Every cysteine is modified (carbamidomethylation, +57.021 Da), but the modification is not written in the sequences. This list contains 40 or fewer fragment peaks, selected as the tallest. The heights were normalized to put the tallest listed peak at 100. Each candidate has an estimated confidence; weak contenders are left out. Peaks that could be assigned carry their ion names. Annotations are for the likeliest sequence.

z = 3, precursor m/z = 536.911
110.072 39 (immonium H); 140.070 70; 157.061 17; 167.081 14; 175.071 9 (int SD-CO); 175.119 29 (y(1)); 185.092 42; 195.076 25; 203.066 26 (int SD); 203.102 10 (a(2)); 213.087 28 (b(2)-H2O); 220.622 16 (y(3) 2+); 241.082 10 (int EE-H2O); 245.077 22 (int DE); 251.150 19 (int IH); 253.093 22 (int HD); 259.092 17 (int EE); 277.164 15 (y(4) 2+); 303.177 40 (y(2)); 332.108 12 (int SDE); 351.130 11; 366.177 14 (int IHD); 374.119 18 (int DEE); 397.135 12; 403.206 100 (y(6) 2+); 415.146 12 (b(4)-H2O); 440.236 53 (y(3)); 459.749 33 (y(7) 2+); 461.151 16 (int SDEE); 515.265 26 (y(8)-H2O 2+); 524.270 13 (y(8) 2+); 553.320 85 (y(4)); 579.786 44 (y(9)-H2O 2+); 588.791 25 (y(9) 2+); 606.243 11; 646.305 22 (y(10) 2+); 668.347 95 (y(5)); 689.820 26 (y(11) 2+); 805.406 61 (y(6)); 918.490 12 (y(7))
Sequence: ETSDEEIHDLHQR, 99%
Explained intensity: 83% | Bond coverage: 11 of 12 | Protein: Epoxide hydrolase 1 (EPHX1, P07099) | Position in protein: 54-66 | Taxon: Homo sapiens | Order not shown by the fragments: E1-T2

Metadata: Sample organism: Homo sapiens. MS/MS fragmentation: HCD.